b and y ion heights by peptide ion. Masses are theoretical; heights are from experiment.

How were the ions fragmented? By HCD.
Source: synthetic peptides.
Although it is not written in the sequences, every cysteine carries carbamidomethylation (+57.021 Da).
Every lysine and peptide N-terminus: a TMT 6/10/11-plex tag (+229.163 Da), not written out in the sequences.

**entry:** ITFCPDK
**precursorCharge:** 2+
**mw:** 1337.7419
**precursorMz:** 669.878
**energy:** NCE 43
m/e	norm. int.	Ion
343.2543	530	b1
376.2757	1000	y1
444.3019	460	b2
491.3027	80	y2
588.3555	620	y3
591.3704	210	b3
748.3861	220	y4
751.4010	190	b4
895.4545	110	y5
963.4807	90	b6
996.5022	150	y6
END

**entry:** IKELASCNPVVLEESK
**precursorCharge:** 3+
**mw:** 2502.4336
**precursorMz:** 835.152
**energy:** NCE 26
m/e	norm. int.	Ion
376.2757	10	y1
463.3078	30	y2
565.3369	10	y8(2+)
592.3503	30	y3
630.8729	10	b7(2+)
687.8944	110	b8(2+)
721.3929	50	y4
736.4208	20	b9(2+)
785.9550	120	b10(2+)
834.4770	70	y5
835.4892	1000	b11(2+)
892.0312	30	b12(2+)
933.5454	50	y6
956.5526	20	b13(2+)
1021.0739	10	b14(2+)
1129.6666	20	y8
1374.7815	20	b8
END

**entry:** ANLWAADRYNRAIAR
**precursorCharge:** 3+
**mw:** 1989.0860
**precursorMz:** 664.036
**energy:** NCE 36
m/e	norm. int.	Ion
175.1190	1000	y1
246.1561	119	y2
293.6928	34	y5(2+)
301.2073	305	b1
359.2401	68	y3
415.2502	491	b2
430.2773	271	y4
432.2459	339	y7(2+)
510.2965	898	y8(2+)
528.3343	695	b3
564.3116	169	b8(2+)
586.3784	51	y5
603.3286	17	y10(2+)
645.8433	34	b9(2+)
702.8647	136	b10(2+)
714.4136	288	b4
731.8867	34	y12(2+)
780.9153	68	b11(2+)
785.4507	203	b5
816.4338	68	b12(2+)
845.4503	51	y14(2+)
856.4879	102	b6
863.4846	119	y7
872.9759	119	b13(2+)
908.4944	525	b14(2+)
971.5148	390	b7
END

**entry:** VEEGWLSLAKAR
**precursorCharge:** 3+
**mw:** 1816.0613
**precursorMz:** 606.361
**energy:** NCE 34
m/e	norm. int.	Ion
175.1190	1000	y1
329.2386	500	b1
437.7872	250	y6(2+)
458.2812	500	b2
587.3238	750	b3
615.8796	1000	y9(2+)
644.3453	1000	b4
674.4510	250	y4
680.4009	250	y10(2+)
744.9222	750	y11(2+)
786.4635	250	b10(2+)
821.9821	750	b11(2+)
874.5671	500	y6
END

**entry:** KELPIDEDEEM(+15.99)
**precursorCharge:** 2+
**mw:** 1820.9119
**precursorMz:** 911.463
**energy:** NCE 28
m/e	norm. int.	Ion
166.0532	200	y1
295.0958	130	y2
424.1384	20	y3
520.3494	200	b5(2+)
539.1653	30	y4
577.8629	1000	b6(2+)
587.4281	80	b1
642.3842	200	b7(2+)
668.2079	40	y5
699.8976	840	b8(2+)
716.4707	170	b2
764.4189	550	b9(2+)
783.2349	20	y6
828.9402	960	b10(2+)
829.5547	190	b3
993.3717	110	y8
1039.6915	70	b5
1106.4558	20	y9
1154.7185	90	b6
1283.7611	40	b7
1398.7881	40	b8
1527.8307	40	b9
1656.8733	10	b10
END

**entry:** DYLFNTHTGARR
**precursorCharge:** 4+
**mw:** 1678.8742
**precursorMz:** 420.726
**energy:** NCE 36
m/e	norm. int.	Ion
175.1190	270	y1
230.1430	20	y4(2+)
233.1333	20	y6(3+)
280.6668	60	y5(2+)
345.1971	790	b1
349.1963	120	y6(2+)
399.7201	160	y7(2+)
456.7415	270	y8(2+)
459.2786	50	y4
508.2605	1000	b2
530.2758	170	y9(2+)
560.3263	90	y5
621.3445	420	b3
697.3853	20	y6
768.4130	50	b4
882.4559	20	b5
END

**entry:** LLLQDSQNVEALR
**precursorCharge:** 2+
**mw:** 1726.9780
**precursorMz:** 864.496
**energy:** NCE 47
m/e	norm. int.	Ion
175.1190	660	y1
288.2030	80	y2
343.2543	1000	b1
359.2401	260	y3
456.3383	680	b2
488.2827	60	y4
569.4224	360	b3
587.3511	50	y5
697.4810	130	b4
701.3940	30	y6
812.5079	210	b5
829.4526	10	y7
899.5400	60	b6
916.4847	160	y8
1027.5985	30	b7
1031.5116	20	y9
1141.6415	30	b8
1159.5702	10	y10
1272.6543	20	y11
END